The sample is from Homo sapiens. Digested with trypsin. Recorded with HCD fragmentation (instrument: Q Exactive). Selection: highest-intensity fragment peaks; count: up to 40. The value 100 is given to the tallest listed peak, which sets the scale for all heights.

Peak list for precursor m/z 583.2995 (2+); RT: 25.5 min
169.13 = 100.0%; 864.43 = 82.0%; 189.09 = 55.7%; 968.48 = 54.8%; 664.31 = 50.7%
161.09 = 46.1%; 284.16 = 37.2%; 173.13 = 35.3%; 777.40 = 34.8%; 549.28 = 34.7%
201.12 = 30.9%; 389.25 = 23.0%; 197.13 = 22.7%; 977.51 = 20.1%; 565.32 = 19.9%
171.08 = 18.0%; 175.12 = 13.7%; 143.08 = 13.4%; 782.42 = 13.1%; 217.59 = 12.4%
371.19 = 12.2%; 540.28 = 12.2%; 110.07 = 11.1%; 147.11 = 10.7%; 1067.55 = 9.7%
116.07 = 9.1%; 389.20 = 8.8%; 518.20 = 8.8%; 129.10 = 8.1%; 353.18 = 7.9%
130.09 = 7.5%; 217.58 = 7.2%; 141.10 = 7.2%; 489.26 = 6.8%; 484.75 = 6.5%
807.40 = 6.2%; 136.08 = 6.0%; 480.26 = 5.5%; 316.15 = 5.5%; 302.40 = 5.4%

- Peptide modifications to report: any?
  Yes: carbamidomethylation on C7 and a diglycine remnant of ubiquitin on K8.

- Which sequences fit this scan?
  TSLSLDC(cam)K(gg)K (prob. 99%)

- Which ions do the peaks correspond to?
  y1-H2O 129.10
y1-NH3 130.09
y1 147.11
a2 161.09
b2-H2O 171.08
internal SL-CO 173.13
b2 189.09
internal SL 201.12
b3-H2O 284.16
internal SLD 316.15
b4-H2O 371.19
b4 389.20
y2 389.25
y7²⁺ 489.26
internal DC(cam)K(gg) 518.20
y3 549.28
y4 664.31
y5 777.40
y6 864.43
y7 977.51

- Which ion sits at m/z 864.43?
  m/z 864.43 represents y6, namely the last 6 residues (SLDCKK), charge 1+.

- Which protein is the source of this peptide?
  Very large A-kinase anchor protein (CRYBG3, Q68DQ2), residues 641 to 649.

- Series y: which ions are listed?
  y1, y2, y3, y4, y5, y6 and y7.

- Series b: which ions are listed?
  b2 and b4.